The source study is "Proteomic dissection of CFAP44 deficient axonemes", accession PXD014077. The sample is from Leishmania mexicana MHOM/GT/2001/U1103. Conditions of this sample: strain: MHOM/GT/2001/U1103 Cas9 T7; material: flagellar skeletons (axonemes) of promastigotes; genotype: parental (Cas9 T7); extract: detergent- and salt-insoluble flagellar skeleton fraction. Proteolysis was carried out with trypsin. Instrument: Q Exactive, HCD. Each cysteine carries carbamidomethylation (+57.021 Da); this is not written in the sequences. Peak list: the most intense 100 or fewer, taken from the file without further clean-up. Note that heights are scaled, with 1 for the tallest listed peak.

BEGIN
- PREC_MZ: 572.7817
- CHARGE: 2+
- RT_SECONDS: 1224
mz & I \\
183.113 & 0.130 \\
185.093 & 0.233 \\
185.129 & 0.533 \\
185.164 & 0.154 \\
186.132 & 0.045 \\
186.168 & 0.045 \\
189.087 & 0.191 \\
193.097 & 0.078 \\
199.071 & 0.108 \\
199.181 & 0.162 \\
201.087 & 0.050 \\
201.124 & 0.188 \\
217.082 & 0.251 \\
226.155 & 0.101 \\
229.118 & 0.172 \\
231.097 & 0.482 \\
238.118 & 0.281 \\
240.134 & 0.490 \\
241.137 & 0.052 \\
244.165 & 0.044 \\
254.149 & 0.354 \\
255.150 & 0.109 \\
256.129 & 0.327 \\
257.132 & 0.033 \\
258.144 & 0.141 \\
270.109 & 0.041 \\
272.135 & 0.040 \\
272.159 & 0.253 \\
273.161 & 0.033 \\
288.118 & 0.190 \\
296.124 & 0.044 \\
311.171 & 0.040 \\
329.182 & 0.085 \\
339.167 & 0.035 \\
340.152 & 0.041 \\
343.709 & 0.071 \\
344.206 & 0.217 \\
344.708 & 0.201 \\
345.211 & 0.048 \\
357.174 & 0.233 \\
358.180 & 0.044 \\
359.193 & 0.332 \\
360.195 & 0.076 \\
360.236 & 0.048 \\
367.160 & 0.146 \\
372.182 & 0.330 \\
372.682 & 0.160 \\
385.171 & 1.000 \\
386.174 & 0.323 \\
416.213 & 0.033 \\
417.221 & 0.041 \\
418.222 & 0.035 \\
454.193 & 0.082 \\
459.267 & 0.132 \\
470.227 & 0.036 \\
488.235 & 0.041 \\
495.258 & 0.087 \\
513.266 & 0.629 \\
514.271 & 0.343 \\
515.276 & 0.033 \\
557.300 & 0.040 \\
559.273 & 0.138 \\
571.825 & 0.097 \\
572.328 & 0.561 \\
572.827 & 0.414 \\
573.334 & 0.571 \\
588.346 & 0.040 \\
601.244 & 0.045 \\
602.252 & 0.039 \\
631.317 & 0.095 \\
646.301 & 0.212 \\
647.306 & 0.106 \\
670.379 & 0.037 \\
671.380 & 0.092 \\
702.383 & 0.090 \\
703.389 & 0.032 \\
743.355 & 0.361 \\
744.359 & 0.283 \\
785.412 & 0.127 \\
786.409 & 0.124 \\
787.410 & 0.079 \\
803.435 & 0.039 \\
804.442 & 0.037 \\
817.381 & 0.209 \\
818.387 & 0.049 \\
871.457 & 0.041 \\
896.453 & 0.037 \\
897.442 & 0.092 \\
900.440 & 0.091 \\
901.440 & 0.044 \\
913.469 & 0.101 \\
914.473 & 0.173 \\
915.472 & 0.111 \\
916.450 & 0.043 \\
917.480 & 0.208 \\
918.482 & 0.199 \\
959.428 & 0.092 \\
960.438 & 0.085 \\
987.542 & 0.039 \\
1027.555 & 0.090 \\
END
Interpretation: VEVGEGDAAAAR (prob. 0.90)
Elemental formula: C46H77N15O19
Calculated mass: 1143.5520 Da
Matched intensity: 6%
Order taken from the database: V1-E2, G4-E5, G6-D7, A8-R12
Marked peaks: 817.381: y9, 201.124: a2, 229.118: b2, 459.267: y5, 631.317: y7, 818.387: y9 M+1, 916.450: y10